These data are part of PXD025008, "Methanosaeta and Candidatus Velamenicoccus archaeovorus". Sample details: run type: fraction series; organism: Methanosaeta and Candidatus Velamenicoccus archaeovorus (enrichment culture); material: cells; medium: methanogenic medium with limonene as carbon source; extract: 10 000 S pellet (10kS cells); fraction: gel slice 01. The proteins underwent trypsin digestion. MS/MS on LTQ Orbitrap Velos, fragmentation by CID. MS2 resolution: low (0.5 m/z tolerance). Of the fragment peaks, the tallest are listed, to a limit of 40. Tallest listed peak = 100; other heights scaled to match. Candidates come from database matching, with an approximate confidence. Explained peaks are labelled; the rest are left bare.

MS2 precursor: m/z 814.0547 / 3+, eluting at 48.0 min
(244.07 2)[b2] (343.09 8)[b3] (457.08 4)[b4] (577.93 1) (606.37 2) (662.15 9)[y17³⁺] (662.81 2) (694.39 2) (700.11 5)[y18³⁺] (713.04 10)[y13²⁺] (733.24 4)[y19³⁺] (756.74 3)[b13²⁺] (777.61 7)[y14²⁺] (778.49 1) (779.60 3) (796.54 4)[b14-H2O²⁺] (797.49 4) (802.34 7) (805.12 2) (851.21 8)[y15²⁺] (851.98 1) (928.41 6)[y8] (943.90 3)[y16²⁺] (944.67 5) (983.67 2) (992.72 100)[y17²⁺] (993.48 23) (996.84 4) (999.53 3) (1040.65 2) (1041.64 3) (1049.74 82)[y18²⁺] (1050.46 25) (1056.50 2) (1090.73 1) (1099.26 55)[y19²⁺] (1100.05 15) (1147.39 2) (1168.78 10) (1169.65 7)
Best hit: NEVNPWFEGRGPEPVEDNVQK
Certainty: confident, 99%
Not ruled out: nothing close
Formula: C107H158N30O36 | Precursor mass error: -1.3 ppm | Measured neutral mass: 2439.142 Da | Order not shown by the fragments: N1-E2, G9-E13, P14-K21